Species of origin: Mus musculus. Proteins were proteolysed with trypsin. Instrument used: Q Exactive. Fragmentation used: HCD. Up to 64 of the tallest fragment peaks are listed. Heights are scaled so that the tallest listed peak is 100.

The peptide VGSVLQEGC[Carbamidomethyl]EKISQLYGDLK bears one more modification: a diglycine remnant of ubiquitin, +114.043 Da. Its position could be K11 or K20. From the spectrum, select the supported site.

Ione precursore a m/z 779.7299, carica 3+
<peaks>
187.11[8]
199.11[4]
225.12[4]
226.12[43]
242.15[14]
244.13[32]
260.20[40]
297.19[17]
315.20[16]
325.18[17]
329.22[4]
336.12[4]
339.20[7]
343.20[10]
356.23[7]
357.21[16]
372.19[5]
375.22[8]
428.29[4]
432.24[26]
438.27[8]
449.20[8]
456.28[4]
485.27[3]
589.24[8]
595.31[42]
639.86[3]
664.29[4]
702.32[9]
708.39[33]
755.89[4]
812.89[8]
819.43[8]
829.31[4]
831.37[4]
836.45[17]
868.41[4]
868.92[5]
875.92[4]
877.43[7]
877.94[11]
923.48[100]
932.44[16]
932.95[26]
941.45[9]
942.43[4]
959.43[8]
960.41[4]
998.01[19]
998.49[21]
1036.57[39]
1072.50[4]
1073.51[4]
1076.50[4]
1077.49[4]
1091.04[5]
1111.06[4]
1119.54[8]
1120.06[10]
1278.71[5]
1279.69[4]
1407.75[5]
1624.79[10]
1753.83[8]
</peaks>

On the basis of y2 at 260.20, y5 at 595.31 and y8 at 923.48, the site that fits is K11, not K20. VGSVLQEGC[Carbamidomethyl]EK[GG]ISQLYGDLK, modified at K11.

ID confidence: confident
Labelled peaks: 923.48 = y8; 226.12 = b3-H2O; 595.31 = y5; 260.20 = y2; 1036.57 = y9; 708.39 = y6; 244.13 = b3; 432.24 = y4; 932.95 = y15-NH3^2+; 998.01 = y16^2+; 836.45 = y7; 325.18 = b4-H2O; 932.44 = y15-H2O^2+; 315.20 = a4; 357.21 = y3-H2O; 242.15 = internal LQ; 877.94 = y14^2+ isotope; 1624.79 = y13; 343.20 = b4; 941.45 = y15^2+; 819.43 = y7-NH3; 449.20 = internal LYGD; 375.22 = y3; 187.11 = internal SV; 438.27 = b5-H2O; 812.89 = y13^2+; 1119.54 = y19^2+; 1753.83 = y14; 877.43 = y14^2+; 356.23 = internal K[GG]I; 1407.75 = y11; 1278.71 = y10; 868.92 = y14-NH3^2+; 372.19 = internal EK[GG]; 1091.04 = y18^2+; 456.28 = b5; 1111.06 = y19-NH3^2+; 428.29 = a5; 336.12 = internal YGD; 868.41 = y14-H2O^2+; 639.86 = y10^2+; 485.27 = internal EK[GG]I